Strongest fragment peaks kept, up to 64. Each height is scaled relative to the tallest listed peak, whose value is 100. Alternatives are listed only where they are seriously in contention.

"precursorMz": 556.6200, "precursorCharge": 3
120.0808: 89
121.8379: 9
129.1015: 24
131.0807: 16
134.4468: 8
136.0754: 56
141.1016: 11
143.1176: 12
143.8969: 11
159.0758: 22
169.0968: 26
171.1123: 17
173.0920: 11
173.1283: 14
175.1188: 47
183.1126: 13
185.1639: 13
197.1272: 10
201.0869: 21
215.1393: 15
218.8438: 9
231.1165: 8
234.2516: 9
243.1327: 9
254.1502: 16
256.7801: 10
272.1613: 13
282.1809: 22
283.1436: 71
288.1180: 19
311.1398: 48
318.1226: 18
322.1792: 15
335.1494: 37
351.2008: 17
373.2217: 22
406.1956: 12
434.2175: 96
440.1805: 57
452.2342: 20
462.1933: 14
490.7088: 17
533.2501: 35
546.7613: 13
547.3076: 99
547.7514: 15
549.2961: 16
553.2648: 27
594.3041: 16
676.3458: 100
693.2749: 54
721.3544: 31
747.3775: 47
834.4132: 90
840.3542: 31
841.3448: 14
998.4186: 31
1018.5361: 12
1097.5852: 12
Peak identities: y1 +R (175.1188); y2 +C[Carbamidomethyl] (335.1494); y3 +V (434.2175); y4 +I (547.3076); y5 +E (676.3458); y6 +A (747.3775); y9 +ALS (1018.5361); b2 +FY (311.1398); b3 +E (440.1805); b4 +L (553.2648); b6 +PA (721.3544); y2-NH3 (318.1226); y10-H2O (1097.5852); y10-H2O^2 (549.2961); a2 (283.1436); internal-SA-CO (131.0807); internal-PA-CO (141.1016); internal-SA (159.0758); internal-PA (169.0968); internal-AE-CO (173.0920); internal-AE (201.0869); internal-EL-CO (215.1393); internal-EL (243.1327); internal-ALS-H2O (254.1502); internal-ALS (272.1613); internal-LPA (282.1809); internal-SAE (288.1180); internal-YEL (406.1956); imm(F) (120.0808); imm(Y) (136.0754)
Sequences that fit:
1) FYELPALSAEIVC[Carbamidomethyl]R, confident, 99%
Modifications: carbamidomethylation on C13
Source protein: E3 ubiquitin-protein ligase RNF213 (RNF213, Q63HN8)
Position in protein: 864-877
Stretches of unproven order: F1-Y2, L7-S8

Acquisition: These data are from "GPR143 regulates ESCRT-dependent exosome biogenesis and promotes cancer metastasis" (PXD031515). Organism of origin: Homo sapiens. The measurements were made on Q Exactive.